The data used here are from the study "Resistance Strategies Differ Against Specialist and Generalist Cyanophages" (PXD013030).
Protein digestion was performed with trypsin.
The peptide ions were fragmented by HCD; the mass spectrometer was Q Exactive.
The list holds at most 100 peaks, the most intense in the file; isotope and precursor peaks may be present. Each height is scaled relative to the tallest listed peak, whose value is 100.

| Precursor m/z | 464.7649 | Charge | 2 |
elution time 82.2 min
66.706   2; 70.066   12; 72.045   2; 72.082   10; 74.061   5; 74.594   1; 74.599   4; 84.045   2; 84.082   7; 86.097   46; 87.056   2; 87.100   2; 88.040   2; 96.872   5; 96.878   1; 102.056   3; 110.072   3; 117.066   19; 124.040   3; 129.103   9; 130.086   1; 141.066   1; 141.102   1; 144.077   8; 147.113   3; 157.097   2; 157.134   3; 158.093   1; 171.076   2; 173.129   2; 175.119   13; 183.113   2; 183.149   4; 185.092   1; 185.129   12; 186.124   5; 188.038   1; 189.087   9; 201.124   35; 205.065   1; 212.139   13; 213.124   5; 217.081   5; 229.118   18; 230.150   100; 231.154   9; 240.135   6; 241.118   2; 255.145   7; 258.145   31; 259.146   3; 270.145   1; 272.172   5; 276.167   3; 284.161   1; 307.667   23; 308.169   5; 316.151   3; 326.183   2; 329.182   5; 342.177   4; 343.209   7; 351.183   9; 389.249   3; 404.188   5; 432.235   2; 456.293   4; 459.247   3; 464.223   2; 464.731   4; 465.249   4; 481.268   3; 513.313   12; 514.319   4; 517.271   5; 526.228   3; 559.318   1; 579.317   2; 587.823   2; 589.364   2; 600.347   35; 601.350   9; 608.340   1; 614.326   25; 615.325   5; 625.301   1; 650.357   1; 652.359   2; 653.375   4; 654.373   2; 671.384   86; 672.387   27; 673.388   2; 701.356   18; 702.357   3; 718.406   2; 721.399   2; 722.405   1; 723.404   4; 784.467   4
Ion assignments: 175.119 y1+, 272.172 y2+, 343.209 y3+, 456.293 y4+, 513.313 y5+, 600.347 y6+, 671.384 y7+, 784.467 y8+, 258.145 b2+, 329.182 b3+, 158.093 y1-NH3+, 255.145 y2-NH3+, 326.183 y3-NH3+, 653.375 y7-H2O+, 240.135 b2-H2O+, 117.066 a1+, 230.150 a2+, 157.134 internal LA-CO, 185.129 internal LA, 70.066 imm. P, 86.097 imm. L/I, 87.100 imm. L/I isotope, 231.154 a2+ isotope, 259.146 b2+ isotope, 514.319 y5+ isotope, 601.350 y6+ isotope, 654.373 y7-H2O+ isotope, 672.387 y7+ isotope, 673.388 y7+ 2nd isotope
Peptide: (cam)-SLASGIAPR (moderate)
Observed mass: 927.515 Da